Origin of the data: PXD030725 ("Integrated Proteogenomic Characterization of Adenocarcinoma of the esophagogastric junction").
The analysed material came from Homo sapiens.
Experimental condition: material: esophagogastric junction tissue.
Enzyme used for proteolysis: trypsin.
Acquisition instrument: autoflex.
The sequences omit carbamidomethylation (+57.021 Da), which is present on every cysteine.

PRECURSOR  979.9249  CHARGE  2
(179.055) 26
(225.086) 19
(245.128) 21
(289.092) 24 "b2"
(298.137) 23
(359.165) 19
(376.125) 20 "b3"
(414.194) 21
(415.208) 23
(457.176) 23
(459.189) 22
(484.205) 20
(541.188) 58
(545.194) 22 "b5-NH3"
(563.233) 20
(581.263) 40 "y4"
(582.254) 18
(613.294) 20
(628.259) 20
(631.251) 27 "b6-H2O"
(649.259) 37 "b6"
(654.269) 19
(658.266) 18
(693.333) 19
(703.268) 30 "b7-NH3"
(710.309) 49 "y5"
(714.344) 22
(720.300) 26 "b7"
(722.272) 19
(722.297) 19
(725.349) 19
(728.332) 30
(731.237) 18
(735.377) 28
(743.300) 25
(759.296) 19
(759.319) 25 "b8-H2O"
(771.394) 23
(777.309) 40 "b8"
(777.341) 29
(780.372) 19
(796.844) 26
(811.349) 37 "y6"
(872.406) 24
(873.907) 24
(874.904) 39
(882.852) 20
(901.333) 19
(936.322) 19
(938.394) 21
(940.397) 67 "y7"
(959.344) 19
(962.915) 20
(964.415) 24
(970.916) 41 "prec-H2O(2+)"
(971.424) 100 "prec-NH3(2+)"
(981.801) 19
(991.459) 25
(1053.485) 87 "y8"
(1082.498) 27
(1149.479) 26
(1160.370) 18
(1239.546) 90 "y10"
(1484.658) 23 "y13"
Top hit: CQSVSSAGELETENYER
Posterior probability: 99%
Mods: only the fixed ones
Monoisotopic mass: 1957.8323 Da
Mass error: +1.5 ppm
Source protein: Trimethylguanosine synthase (TGS1, Q96RS0)